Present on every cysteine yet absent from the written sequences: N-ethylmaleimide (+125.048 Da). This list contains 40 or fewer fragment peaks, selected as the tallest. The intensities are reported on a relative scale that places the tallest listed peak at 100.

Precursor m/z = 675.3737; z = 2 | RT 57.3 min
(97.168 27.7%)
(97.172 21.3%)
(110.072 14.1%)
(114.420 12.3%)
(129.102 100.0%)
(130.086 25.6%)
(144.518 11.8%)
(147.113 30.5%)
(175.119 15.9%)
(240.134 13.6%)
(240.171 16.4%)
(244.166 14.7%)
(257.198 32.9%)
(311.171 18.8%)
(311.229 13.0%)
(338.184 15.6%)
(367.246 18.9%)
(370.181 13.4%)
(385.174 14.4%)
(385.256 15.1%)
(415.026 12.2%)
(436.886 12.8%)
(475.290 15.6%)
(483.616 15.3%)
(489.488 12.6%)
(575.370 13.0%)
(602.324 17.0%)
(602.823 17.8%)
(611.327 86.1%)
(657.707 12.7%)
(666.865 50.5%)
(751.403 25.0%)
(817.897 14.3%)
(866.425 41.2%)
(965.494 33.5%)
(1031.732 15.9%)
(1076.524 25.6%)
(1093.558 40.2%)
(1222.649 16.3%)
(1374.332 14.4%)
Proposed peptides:
1) KKQVDEFTNLK	almost certain, 99%
Modified residues: none; Theoretical neutral mass: 1348.7351 Da; Mass error: -1.6 ppm; Explained intensity: 63%; Backbone bonds with an ion: 7 of 10; Organism: Drosophila melanogaster; Precursor neutral mass: 1348.733 Da; Residues whose order the peaks leave open: E6-F7, T8-L10
Ions assigned:
- 129.102: y1-H2O
- 130.086: y1-NH3
- 147.113: y1
- 240.171: b2-NH3
- 257.198: b2
- 367.246: b3-H2O
- 385.256: b3
- 475.290: y4
- 602.324: b10(2+)
- 602.823: y10-NH3(2+)
- 611.327: y10(2+)
- 666.865: parent-NH3(2+)
- 751.403: y6
- 866.425: y7
- 965.494: y8
- 1076.524: y9-NH3
- 1093.558: y9

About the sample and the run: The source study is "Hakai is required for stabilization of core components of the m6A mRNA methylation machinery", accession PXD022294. The origin of the sample is Drosophila melanogaster. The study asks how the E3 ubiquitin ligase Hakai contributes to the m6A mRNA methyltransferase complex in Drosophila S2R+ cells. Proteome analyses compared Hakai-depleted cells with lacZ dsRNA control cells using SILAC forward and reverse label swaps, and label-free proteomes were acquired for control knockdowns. Experimental condition: strain: S2R+; material: cells; genotype: control knockdown (lacZ dsRNA). The peptides come from proteins digested with trypsin. Fragmentation by HCD; spectra measured on Q Exactive Plus.